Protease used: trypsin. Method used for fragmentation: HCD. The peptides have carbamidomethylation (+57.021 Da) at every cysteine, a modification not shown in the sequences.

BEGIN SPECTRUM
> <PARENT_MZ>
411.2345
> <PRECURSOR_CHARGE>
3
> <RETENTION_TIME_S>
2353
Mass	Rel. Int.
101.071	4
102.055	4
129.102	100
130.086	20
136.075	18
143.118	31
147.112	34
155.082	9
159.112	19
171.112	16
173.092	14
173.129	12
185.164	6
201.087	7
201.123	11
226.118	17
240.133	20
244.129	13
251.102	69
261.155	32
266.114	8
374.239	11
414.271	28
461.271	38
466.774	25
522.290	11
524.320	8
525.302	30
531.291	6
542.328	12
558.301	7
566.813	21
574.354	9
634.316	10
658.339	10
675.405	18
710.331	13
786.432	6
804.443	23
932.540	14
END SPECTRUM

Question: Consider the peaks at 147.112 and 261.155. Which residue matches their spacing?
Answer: A gap of 114.043 fits asparagine (N), residue mass 114.043.

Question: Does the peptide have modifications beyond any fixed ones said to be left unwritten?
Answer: None to report.

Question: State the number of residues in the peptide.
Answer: It has 11 residues.

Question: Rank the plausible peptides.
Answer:
1. VAEKETLSLNK (very high, 99%)

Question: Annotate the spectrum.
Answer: imm(E) = 102.055; y1-H2O = 129.102; y1-NH3 = 130.086; a2 = 143.118; y1 = 147.112; b2 = 171.112; internal AE-CO = 173.092; internal LS-CO = 173.129; internal AE = 201.087; internal LS = 201.123; y2-NH3 = 244.129; y2 = 261.155; y3 = 374.239; y4 = 461.271; y8^2 = 466.774; y9-H2O^2 = 522.290; y9^2 = 531.291; y10-NH3^2 = 558.301; y10^2 = 566.813; y5 = 574.354; b6 = 658.339; y6 = 675.405; y7-H2O = 786.432; y7 = 804.443; y8 = 932.540

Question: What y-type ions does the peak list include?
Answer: y1, y2, y3, y4, y5, y6, y7, y8, y9 and y10.

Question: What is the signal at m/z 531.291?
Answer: m/z 531.291 is y9^2: the last 9 residues (EKETLSLNK), charge 2+.

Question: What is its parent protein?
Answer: Parkin coregulated gene protein (PACRG, Q96M98), residues 2 to 12.